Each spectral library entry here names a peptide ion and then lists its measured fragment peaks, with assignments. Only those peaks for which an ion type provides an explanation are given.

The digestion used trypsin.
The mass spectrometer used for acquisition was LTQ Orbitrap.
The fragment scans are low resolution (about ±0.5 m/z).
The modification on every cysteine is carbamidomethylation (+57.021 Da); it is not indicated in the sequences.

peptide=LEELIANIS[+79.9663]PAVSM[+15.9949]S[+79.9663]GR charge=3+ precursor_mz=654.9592
450.96 ... 0.30 <y8^2> / 485.09 ... 0.39 <b4> / 534.09 ... 0.53 <y9^2> / 545.90 ... 0.36 <y4> / 567.29 ... 0.10 <b11-98^2>
580.25 ... 0.28 <b5-18> / 633.41 ... 0.33 <y5> / 647.74 ... 0.15 <y11^2> / 666.11 ... 0.19 <b12^2> / 669.41 ... 0.23 <b6>
683.34 ... 1.00 <y12^2> / 709.42 ... 0.16 <b13^2> / 740.00 ... 0.26 <y13^2> / 747.48 ... 0.24 <y14-98^2> / 782.81 ... 0.16 <b14^2>
812.14 ... 0.41 <y15-98^2>
Certainty: probable, 85%
Competing matches: LEELIANIS[+79.9663]PAVS[+79.9663]M[+15.9949]SGR: unlikely, 10%

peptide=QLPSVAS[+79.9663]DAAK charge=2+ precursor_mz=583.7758
242.15 ... 0.04 <b2> / 289.20 ... 0.04 <y3> / 404.25 ... 0.05 <y4> / 463.19 ... 0.63 <y9^2> / 571.32 ... 0.31 <y5>
574.66 ... 1.00 <precursor-18^2> / 642.30 ... 0.36 <y6> / 828.31 ... 0.14 <y8> / 925.44 ... 0.45 <y9>
Certainty: confident, 99%

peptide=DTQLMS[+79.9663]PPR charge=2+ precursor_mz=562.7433
272.39 ... 0.11 <y2> / 369.34 ... 0.64 <y3> / 438.12 ... 0.55 <y4-98> / 445.91 ... 0.08 <y7-18^2> / 454.72 ... 0.31 <y7^2>
458.39 ... 0.19 <b4> / 553.69 ... 0.34 <precursor-18^2> / 569.41 ... 0.16 <y5-98> / 589.34 ... 0.26 <b5> / 658.36 ... 0.29 <b6-98>
667.21 ... 1.00 <y5> / 668.18 ... 0.17 <y5 isotope> / 780.07 ... 0.31 <y6>
Certainty: confident, 99%